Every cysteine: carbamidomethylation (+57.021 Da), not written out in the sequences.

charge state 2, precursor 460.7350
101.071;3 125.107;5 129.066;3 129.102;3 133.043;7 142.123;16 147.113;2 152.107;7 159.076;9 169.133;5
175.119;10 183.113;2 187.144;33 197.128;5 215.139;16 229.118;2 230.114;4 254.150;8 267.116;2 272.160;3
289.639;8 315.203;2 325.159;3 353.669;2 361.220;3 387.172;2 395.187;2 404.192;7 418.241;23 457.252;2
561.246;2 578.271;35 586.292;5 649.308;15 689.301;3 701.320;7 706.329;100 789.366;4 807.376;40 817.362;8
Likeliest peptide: LTGACGSVR, probability 0.99
Modified residues: only the fixed ones
Molecular formula: C36H65N13O13S
Calculated mass: 919.4546 Da
Share of listed intensity explained: 83%
Backbone bonds with an ion: 7 of 8
Protein: Small ribosomal subunit protein uS5 (EHI_020280, C4M7U0)
Residues: 160-168
Measured neutral mass: 919.455 Da
Order taken from the database: S7-V8
Annotated peaks: 101.071 internal GA-CO | 129.066 internal GA | 133.043 imm. C(cam) | 159.076 internal TG | 175.119 y1 | 187.144 a2 | 197.128 b2-H2O | 215.139 b2 | 230.114 internal TGA | 254.150 b3-H2O | 272.160 b3 | 289.639 y5 2+ | 325.159 y6 2+ | 353.669 y7 2+ | 361.220 y3 | 395.187 y8-H2O 2+ | 404.192 y8 2+ | 418.241 y4 | 561.246 y5-NH3 | 578.271 y5 | 649.308 y6 | 689.301 y7-NH3 | 706.329 y7 | 789.366 y8-H2O | 807.376 y8

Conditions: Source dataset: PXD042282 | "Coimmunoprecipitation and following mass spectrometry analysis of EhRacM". Biological source: Entamoeba histolytica HM-1:IMSS. Sample conditions: strain: HM-1:IMSS; material: trophozoites; genotype: empty vector (pEhEx-HA mock); treatment: DSP crosslinking; medium: BIS medium; extract: anti-HA co-immunoprecipitation eluate. Proteins were cut into peptides with trypsin. MS used: Orbitrap Fusion Lumos.